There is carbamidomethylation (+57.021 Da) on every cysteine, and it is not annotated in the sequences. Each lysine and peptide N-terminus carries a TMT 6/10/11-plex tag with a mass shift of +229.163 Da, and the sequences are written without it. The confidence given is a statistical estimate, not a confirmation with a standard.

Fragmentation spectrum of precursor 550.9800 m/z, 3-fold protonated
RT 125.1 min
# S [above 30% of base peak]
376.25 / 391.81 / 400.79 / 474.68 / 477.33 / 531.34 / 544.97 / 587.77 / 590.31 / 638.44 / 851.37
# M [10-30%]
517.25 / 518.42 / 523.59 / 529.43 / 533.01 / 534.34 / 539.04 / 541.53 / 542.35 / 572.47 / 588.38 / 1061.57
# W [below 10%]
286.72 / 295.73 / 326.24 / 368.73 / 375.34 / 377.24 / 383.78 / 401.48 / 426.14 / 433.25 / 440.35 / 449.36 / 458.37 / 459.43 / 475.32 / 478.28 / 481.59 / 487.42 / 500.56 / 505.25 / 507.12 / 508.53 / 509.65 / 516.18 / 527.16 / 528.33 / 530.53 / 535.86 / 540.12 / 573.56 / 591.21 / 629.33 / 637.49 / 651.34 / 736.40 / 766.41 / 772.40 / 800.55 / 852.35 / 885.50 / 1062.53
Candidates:
1) EM[+15.9949]MVDPLLTK (confidence 50%)
2) EMM[+15.9949]VDPLLTK (confidence 45%)
Protein match: Probable ATP-dependent RNA helicase DHX35 (DHX35, Q9H5Z1)
Protein positions: 160-169
Taxon: Homo sapiens
Marked peaks (best match):
376.25,y_1
477.33,y_2
590.31,y_3
295.73,y_3 2+
800.55,y_5
400.79,y_5 2+
458.37,y_6 2+
736.40,b_4
851.37,b_5
426.14,b_5 2+
474.68,b_6 2+
1061.57,b_7
531.34,b_7 2+
587.77,b_8 2+
638.44,b_9 2+
572.47,y_3-H2O
449.36,y_6-H2O 2+
629.33,b_9-H2O 2+
544.97,precursor-H2O 3+
377.24,y_1 iso1
591.21,y_3 iso1
852.35,b_5 iso1
1062.53,b_7 iso1

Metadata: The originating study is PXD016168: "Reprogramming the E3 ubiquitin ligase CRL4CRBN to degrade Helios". Source species: Homo sapiens. Conditions of this sample: run type: fraction series; strain: Jurkat; material: cells; health: T-cell acute lymphoblastic leukemia cell line; time: 4 hours; tmt channels: vehicle (DMSO) x3, ALV1 1 µM, ALV2 1 µM; fraction: 1. The protease used was trypsin. These are CID spectra acquired on Orbitrap Fusion Lumos. Low-resolution MS/MS; allow 0.5 m/z on fragment masses.